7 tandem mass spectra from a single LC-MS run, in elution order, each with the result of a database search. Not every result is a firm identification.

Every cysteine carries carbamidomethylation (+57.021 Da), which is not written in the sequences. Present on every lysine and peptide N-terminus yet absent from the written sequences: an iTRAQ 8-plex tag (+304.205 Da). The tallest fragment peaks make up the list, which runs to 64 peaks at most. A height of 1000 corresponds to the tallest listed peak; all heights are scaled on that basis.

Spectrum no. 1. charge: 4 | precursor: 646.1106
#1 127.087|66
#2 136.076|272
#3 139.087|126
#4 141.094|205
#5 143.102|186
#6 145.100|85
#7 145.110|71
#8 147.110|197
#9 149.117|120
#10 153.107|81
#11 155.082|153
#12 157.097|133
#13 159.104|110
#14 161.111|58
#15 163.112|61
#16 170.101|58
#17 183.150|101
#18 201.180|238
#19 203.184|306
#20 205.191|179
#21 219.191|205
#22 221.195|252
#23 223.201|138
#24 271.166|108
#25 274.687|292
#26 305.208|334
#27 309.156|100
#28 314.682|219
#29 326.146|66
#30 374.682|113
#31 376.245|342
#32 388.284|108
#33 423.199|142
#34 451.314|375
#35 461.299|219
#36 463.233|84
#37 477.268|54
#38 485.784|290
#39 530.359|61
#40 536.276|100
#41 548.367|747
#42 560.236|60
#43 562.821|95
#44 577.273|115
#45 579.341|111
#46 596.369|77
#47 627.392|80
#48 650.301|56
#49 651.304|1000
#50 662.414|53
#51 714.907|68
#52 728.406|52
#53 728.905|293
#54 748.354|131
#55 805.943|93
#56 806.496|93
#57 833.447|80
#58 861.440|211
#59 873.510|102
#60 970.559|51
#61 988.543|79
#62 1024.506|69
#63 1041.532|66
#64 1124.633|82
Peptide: ACDPIYKPGPPNNPK selected as M+1 99%
Monoisotopic mass: 2579.4298 Da
Matched intensity: 54%
Precursor neutral mass: 2580.413 Da (M+1 peak)
Assignments: 651.304 b3 | 548.367 y2 | 451.314 y1 | 376.245 b1 | 728.905 b7^2 | 274.687 y2^2 | 485.784 y6^2 | 136.076 imm. Y | 861.440 b5 | 155.082 int. PG | 423.199 int. PPNN | 748.354 b4 | 577.273 int. PGPPNN | 873.510 y5 | 309.156 int. PPN | 536.276 b2 | 562.821 y8^2 | 805.943 b9^2 | 1124.633 y8 | 833.447 a5 | 596.369 int. YK | 1024.506 b6 | 127.087 int. PG-CO | 326.146 int. PNN | 530.359 y2-H2O | 477.268 y6-NH3^2 | 662.414 y3 | 970.559 y6

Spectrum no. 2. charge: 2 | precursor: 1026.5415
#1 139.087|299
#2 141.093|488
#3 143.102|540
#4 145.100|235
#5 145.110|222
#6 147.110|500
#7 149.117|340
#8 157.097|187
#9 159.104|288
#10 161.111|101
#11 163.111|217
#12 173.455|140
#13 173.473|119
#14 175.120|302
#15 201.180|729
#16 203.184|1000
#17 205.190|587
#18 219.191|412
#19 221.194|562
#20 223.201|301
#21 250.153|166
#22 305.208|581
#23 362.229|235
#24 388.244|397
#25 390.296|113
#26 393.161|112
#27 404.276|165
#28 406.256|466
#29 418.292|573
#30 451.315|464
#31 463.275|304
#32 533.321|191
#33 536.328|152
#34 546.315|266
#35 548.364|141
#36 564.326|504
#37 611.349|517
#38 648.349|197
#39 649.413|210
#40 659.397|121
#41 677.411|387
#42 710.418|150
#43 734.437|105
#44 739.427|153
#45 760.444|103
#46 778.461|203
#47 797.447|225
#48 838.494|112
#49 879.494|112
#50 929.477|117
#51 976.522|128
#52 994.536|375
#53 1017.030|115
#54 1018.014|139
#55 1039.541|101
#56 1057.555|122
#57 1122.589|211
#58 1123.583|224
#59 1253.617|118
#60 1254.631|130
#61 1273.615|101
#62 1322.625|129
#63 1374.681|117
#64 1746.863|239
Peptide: TGTLTTN(deam)QMSVCK selected as M+2 90%
Monoisotopic mass: 2049.0696 Da
Matched intensity: 31%
Precursor neutral mass: 2051.068 Da (M+2 peak)
Assignments: 611.349 y2 | 564.326 b3 | 406.256 b1 | 451.315 y1 | 677.411 b4 | 994.536 b7 | 463.275 b2 | 546.315 b3-H2O | 797.447 y4 | 1122.589 b8 | 649.413 a4 | 778.461 b5 | 536.328 a3 | 710.418 y3 | 1254.631 y8-H2O | 976.522 b7-H2O | 659.397 b4-H2O | 1253.617 b9 | 1017.030 precursor-NH3^2 | 879.494 b6 | 760.444 b5-H2O | 1039.541 y6-NH3

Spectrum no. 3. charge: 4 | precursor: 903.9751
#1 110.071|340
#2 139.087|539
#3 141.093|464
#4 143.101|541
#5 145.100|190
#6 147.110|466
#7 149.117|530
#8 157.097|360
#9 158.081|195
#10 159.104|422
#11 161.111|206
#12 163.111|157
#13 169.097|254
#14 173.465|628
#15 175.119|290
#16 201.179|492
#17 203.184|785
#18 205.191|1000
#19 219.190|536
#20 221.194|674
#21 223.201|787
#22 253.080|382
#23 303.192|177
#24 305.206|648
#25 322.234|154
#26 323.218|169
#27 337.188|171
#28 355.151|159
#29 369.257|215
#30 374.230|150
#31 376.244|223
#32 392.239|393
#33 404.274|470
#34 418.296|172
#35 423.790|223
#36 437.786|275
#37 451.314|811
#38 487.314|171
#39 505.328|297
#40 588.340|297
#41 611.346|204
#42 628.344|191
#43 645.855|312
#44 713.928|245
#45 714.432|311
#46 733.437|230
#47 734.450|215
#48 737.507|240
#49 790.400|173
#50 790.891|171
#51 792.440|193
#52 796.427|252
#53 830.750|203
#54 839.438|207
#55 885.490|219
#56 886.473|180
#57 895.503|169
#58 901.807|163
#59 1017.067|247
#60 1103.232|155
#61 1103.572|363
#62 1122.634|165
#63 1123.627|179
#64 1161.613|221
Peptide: KHWDDCEPAVSTRPSDIVIGQCK selected as M+2 90%
Monoisotopic mass: 3609.8800 Da
Matched intensity: 16%
Precursor neutral mass: 3611.871 Da (M+2 peak)
Assignments: 451.314 y1 | 110.071 imm. H | 645.855 b5^2 | 588.340 b4^2 | 437.786 b2^2 | 796.427 y4 | 737.507 b1 | 369.257 b1^2 | 611.346 y2 | 830.750 b16^3 | 790.400 b7^2

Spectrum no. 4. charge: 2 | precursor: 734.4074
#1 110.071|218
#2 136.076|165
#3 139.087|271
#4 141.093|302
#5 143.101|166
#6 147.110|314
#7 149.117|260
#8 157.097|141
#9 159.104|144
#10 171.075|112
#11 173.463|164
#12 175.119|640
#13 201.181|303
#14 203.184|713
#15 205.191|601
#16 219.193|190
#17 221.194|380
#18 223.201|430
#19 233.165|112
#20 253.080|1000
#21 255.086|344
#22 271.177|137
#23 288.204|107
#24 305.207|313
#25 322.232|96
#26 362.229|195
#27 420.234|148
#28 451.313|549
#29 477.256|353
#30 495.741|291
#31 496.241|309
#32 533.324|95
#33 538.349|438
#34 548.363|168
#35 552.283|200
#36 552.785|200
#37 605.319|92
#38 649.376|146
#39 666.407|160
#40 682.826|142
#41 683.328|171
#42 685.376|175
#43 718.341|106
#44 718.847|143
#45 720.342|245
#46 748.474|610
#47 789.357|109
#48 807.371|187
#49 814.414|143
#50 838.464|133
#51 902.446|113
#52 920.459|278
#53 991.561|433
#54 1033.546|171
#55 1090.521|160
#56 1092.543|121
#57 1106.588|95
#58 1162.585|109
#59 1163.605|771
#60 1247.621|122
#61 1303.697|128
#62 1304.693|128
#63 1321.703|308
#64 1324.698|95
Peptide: GDQDSILFIR 99%
Monoisotopic mass: 1466.8036 Da
Mass error: -2.3 ppm
Matched intensity: 30%
Precursor neutral mass: 1466.800 Da
Assignments: 1163.605 b8-NH3 | 175.119 y1 | 748.474 y6 | 991.561 y8 | 477.256 b2 | 920.459 b6 | 720.342 b4 | 362.229 b1 | 807.371 b5 | 1033.546 b7 | 548.363 y4 | 271.177 y2-NH3 | 902.446 b6-H2O | 1162.585 b8-H2O | 789.357 b5-H2O | 288.204 y2 | 1106.588 y9 | 605.319 b3

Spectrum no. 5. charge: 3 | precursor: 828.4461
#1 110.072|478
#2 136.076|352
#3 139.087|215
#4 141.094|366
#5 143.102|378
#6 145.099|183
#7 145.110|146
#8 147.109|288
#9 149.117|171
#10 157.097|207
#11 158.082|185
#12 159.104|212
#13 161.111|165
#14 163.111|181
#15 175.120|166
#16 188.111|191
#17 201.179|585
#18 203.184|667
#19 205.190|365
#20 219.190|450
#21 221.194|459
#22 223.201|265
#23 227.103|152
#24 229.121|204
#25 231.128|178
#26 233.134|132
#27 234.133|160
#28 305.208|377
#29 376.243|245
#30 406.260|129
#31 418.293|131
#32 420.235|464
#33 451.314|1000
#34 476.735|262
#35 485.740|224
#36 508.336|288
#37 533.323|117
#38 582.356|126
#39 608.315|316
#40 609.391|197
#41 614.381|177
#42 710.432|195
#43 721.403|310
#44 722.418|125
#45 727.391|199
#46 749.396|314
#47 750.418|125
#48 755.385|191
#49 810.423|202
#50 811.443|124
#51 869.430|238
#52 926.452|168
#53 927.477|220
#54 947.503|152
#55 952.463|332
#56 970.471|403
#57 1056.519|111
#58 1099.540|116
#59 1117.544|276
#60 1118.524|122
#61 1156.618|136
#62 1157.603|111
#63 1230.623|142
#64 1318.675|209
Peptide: ATSYTITNLVENQEYK selected as M+1 35%; alternatively DPETYKASVGSQPPSRR 10%
The evidence is split between these peptides.
Precursor neutral mass: 2482.316 Da (M+1 peak)
Assignments, taking the likeliest candidate: 451.314 y1 | 136.076 imm. Y | 376.243 b1 | 810.423 b5-H2O | 727.391 b4 | 614.381 y2 | 1156.618 b8

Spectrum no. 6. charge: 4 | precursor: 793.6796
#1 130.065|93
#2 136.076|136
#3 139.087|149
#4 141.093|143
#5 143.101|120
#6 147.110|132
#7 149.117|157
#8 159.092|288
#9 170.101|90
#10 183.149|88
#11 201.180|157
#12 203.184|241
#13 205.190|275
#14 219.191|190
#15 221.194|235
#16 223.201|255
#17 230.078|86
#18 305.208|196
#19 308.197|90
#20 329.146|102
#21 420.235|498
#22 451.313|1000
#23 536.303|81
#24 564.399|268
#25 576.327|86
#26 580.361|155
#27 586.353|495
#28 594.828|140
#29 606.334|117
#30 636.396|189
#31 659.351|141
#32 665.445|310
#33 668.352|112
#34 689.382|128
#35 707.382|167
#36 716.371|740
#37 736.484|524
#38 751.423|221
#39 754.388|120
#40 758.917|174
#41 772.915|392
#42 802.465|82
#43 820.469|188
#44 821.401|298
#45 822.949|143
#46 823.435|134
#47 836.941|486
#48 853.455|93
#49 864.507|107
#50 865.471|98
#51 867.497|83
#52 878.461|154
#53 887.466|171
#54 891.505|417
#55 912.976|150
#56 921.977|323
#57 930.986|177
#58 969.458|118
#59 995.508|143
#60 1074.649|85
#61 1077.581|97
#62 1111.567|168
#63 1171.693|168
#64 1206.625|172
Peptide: DGVLLRDDENLQTSFVDNVATLK selected as M+1 80%; alternatively DGVLLRDDENLQTSFVDN(deam)VATLK 15%
The 1 Da shift has two readings: isotope or deamidation.
Precursor neutral mass: 3170.689 Da (M+1 peak)
Assignments, taking the likeliest candidate: 451.313 y1 | 716.371 b10^2 | 736.484 y4 | 420.235 b1 | 836.941 b12^2 | 772.915 b11^2 | 921.977 b14-H2O^2 | 665.445 y3 | 564.399 y2 | 930.986 b14^2 | 887.466 b13^2 | 1111.567 b17^2 | 878.461 b13-H2O^2 | 995.508 b15-H2O^2 | 659.351 b9^2 | 594.828 b8^2 | 329.146 int. VDN | 230.078 int. DN | 576.327 b3

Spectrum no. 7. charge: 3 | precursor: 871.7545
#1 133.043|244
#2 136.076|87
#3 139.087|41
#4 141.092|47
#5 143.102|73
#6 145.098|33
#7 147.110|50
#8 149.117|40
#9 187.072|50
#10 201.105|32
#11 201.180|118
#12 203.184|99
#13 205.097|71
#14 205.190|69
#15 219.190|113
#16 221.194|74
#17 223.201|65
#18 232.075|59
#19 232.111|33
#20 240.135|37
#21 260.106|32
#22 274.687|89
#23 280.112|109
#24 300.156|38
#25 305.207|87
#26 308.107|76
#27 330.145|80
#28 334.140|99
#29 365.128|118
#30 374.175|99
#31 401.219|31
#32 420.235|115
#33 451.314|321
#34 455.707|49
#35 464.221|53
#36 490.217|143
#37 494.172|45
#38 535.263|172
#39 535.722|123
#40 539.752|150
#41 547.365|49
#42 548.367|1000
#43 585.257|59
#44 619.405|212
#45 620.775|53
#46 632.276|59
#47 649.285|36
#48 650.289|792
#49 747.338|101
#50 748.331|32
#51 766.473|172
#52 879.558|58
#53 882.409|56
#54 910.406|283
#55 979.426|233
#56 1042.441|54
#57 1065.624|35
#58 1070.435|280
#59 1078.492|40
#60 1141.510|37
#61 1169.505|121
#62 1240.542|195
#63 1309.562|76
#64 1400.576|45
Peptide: DDDPYCVACFGELFAPK selected as M+1 99%
Monoisotopic mass: 2611.2548 Da
Matched intensity: 70%
Precursor neutral mass: 2612.242 Da (M+1 peak)
Assignments: 548.367 y2 | 650.289 b3 | 451.314 y1 | 910.406 b5 | 1070.435 b6 | 133.043 imm. C(cam) | 619.405 y3 | 1240.542 b8 | 535.263 b2 | 766.473 y4 | 1169.505 b7 | 365.128 int. CFG | 420.235 b1 | 280.112 int. CF-CO | 747.338 b4 | 334.140 int. FGE | 274.687 y2^2 | 136.076 imm. Y | 308.107 int. CF | 205.097 int. FG | 232.075 int. AC | 632.276 b3-H2O | 879.558 y5 | 882.409 a5 | 1042.441 a6 | 187.072 int. GE | 1400.576 b9 | 494.172 int. CFGE | 300.156 int. GEL | 1141.510 a7 | 1065.624 y7 | 232.111 int. CV-CO | 260.106 int. CV

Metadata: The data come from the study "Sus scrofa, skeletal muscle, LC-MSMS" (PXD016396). The sample was sourced from Sus scrofa domesticus. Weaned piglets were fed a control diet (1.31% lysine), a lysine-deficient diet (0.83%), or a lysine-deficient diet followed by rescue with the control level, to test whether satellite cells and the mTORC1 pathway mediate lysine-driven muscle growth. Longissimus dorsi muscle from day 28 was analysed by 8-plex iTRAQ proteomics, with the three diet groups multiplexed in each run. Conditions of this sample: run type: fraction series; strain: Duroc x Landrace x Large White crossbred; material: longissimus dorsi skeletal muscle; multiplexed diets: control (1.31% lysine), lysine deficiency (0.83% lysine), lysine rescue, pooled reference; fraction: 14. Cleaved with trypsin. Instrument: Orbitrap Fusion, HCD.